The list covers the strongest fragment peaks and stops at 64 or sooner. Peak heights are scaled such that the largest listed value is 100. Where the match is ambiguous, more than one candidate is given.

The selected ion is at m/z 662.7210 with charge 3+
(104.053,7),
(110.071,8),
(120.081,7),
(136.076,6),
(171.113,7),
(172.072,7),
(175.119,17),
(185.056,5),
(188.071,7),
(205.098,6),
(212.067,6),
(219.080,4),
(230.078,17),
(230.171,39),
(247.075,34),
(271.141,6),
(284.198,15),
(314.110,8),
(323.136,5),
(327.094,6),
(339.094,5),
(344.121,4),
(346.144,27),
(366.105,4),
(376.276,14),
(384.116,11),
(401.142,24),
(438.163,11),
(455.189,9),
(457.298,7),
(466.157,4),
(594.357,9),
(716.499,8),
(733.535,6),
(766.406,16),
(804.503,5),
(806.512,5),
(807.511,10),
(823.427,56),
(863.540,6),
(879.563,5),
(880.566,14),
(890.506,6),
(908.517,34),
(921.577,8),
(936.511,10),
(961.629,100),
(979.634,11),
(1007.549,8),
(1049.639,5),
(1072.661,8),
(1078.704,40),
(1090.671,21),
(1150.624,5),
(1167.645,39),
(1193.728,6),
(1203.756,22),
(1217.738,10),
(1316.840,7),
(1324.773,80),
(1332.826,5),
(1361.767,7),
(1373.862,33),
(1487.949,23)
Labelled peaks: 175.119 (y1+), 908.517 (y15++), 171.113 (b2+), 284.198 (b3+), 806.512 (b8+), 863.540 (b9+), 1203.756 (b10-NH3+), 104.053 (imm. M), 230.171 (whole tag)
Putative peptide: LGILPVGRGK(tmt)TMSSQGR [35%]
Measured neutral mass: 1985.141 Da

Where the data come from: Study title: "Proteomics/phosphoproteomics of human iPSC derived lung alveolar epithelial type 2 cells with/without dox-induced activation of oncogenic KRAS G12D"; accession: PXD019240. This sample is of Homo sapiens origin. The sample: strain: iPSC line with NKX2-1 GFP and SFTPC tdTomato reporters; material: iPSC-derived alveolar epithelial type 2 cells; genotype: doxycycline-inducible KRAS G12D in AAVS1; extract: whole proteome; tmt mix: doxycycline vs vehicle. The proteins had been digested by trypsin. Spectra were acquired on Q Exactive HF-X. The software merged each recognised isotope cluster into one peak at charge 1.